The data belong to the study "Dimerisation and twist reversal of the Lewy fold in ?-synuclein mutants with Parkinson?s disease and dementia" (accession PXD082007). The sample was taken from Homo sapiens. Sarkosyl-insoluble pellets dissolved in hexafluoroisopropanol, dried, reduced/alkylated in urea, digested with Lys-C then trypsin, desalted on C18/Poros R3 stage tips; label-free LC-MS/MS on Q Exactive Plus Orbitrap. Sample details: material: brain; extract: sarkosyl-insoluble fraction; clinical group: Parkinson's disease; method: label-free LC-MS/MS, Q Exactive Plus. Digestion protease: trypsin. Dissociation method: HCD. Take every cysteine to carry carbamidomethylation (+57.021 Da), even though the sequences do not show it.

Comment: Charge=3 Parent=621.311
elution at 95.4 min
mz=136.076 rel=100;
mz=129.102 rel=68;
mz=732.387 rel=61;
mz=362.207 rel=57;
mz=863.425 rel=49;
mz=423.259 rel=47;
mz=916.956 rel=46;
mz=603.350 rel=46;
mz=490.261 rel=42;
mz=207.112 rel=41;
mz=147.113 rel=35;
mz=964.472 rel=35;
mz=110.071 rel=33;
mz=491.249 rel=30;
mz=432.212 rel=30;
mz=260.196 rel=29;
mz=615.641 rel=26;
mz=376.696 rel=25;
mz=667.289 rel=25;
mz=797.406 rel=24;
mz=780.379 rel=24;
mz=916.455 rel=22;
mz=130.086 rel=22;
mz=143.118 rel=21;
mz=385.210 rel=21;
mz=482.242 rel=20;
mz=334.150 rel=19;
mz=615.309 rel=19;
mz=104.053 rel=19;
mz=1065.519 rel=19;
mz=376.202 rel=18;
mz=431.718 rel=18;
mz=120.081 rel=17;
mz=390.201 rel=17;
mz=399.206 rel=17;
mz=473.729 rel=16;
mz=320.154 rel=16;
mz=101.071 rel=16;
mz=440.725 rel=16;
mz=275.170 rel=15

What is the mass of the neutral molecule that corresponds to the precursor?
It is 1860.911 Da, since (m/z − 1.00728) × 3 gives that value.

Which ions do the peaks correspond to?
mz,ion
101.071,a1
104.053,immonium M
110.071,immonium H
120.081,immonium F
129.102,y1-H2O
130.086,y1-NH3
147.113,y1
275.170,y2
334.150,b5-NH3++
362.207,int. FLT
390.201,b6-H2O++
399.206,b6++
432.212,y7++
440.725,b7-H2O++
473.729,y8-H2O++
490.261,y4
491.249,b8-H2O++
603.350,y5
615.309,parent-H2O+++
615.641,parent-NH3+++
667.289,b5-NH3
732.387,y6
780.379,b6-NH3
797.406,b6
863.425,y7
964.472,y8
1065.519,y9

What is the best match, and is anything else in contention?
QHRDFLTTMELSQQK, 99%